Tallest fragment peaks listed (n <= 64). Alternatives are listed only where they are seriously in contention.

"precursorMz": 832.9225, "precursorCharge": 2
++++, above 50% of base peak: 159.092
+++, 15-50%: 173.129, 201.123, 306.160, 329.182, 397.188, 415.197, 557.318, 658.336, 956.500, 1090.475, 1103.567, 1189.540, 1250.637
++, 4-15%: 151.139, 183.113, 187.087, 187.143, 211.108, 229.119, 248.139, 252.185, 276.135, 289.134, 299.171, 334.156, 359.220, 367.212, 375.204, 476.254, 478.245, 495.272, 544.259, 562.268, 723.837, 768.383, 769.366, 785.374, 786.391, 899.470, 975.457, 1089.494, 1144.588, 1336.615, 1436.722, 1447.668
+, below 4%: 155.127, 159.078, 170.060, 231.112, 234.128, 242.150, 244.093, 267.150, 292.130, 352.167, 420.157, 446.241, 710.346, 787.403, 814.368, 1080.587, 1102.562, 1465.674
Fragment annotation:
y1 151.139
y2 252.185
y3 367.212
y4 495.272
y5 658.336
y6 786.391
y7 899.470
y8 956.500
y9 1103.567
y10 1250.637
y11 1436.722
b2 229.119
b3 415.197
b4 562.268
y4-17 478.245
y6-17 769.366
y11-17^2+ 710.346
b2-18 211.108
b3-18 397.188
b4-18 544.259
a2 201.123
internal LQ 242.150
internal QD 244.093
internal QY 292.130
internal GLQ 299.171
internal WF-28 306.160
internal WF 334.156
internal FFG 352.167
internal FGLQ 446.241
immonium W 159.092
Suggested sequence: EVWFFGLQYQDTK[Label:2H(4)]
Match confidence: 99%
PTMs: a SILAC label on K13
Formula: C80H105[2H]4N17O22
Error: +7.2 ppm
Source protein: Moesin (MSN, P26038)
Position in protein: 41-53
Protein's organism: Homo sapiens
Order taken from the database: E1-V2

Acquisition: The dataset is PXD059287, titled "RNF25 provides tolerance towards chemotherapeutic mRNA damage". The sample was sourced from Homo sapiens. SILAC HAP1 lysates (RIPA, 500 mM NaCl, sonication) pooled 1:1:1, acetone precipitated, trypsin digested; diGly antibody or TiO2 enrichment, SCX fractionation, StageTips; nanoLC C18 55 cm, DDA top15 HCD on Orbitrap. Conditions of this sample: strain: HAP1; material: cells; dose: 5 µM; time: 4 hours; extract: diGly (ubiquitin remnant) peptide enrichment. Digest: trypsin. Fragment spectra were generated by HCD and measured on Q Exactive Plus.